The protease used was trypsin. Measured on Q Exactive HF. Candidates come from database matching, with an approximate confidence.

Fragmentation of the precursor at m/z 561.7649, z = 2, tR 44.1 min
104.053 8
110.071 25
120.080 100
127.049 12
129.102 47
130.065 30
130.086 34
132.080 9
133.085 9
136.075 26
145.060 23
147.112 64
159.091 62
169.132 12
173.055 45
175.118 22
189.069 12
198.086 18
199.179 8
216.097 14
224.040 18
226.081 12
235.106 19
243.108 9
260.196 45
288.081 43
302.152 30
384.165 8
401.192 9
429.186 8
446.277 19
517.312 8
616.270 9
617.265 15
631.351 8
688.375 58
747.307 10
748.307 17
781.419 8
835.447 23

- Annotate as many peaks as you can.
  147.11 [y1 +K] | 260.20 [y2 +L] | 446.28 [y3 +W] | 517.31 [y4 +A] | 631.35 [y5 +N] | 688.38 [y6 +G] | 835.45 [y7 +F] | 173.06 [b2 +DG] | 288.08 [b3 +D] | 129.10 [y1-H2O] | 130.09 [y1-NH3] | 145.06 [a2] | 243.11 [int. GNA] | 429.19 [int. GNAW] | 120.08 [imm F] | 159.09 [imm W]

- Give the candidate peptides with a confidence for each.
  DGDFGNAWLK
How sure: almost certain, 99%